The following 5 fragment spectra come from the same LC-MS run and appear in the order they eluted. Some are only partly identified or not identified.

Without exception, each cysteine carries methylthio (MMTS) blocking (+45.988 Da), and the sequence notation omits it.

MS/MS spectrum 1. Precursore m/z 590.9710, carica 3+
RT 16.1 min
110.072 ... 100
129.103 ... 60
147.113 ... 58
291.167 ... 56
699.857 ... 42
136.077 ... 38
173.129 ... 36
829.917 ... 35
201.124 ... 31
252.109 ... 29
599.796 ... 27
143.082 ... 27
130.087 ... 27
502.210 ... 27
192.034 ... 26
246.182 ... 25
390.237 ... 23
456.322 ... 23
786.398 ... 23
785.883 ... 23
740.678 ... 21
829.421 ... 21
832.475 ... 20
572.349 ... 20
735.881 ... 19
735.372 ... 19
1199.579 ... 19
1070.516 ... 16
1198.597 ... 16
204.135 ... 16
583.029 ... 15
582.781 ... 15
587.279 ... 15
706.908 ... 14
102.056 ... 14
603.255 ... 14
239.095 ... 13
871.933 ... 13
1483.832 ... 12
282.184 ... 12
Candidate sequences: not identified

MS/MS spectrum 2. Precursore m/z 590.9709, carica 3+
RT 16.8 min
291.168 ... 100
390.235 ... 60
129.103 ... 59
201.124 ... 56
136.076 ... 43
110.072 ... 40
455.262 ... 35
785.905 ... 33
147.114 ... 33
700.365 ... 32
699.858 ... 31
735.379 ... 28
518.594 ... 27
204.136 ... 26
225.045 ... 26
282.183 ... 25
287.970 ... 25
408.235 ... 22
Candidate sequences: not identified

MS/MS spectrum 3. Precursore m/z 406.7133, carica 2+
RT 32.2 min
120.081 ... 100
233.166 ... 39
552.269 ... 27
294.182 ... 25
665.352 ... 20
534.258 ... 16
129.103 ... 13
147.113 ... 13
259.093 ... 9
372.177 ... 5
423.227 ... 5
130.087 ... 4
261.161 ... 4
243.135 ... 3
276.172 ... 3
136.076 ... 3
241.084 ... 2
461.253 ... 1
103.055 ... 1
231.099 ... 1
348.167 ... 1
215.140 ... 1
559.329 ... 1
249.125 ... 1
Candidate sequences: none found

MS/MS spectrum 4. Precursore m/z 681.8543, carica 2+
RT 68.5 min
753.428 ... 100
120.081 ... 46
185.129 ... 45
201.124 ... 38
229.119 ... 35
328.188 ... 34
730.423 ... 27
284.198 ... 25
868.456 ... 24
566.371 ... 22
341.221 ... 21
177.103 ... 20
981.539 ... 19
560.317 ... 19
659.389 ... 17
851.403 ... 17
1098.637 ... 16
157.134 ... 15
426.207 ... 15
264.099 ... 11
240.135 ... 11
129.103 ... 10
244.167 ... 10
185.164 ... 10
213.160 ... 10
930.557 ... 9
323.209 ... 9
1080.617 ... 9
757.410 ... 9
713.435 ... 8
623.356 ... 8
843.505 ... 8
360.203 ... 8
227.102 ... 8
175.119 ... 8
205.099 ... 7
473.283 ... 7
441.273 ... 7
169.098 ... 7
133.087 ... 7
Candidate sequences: unknown

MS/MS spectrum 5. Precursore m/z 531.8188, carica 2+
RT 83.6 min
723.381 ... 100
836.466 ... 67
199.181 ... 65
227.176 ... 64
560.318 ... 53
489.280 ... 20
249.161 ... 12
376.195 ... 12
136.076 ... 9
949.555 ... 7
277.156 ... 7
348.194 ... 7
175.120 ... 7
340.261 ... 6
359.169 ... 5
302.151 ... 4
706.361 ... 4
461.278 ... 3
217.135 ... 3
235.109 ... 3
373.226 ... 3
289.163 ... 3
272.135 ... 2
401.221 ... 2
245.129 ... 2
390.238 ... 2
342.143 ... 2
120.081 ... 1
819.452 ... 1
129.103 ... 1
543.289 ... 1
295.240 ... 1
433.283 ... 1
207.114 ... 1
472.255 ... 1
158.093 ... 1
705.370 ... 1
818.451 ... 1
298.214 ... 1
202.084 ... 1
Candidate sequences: no confident match

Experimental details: Taxon: Saccharomyces cerevisiae. Experimental condition: material: mitochondria; method: Orbitrap Exploris 480, DDA positive mode. The digest was prepared with trypsin.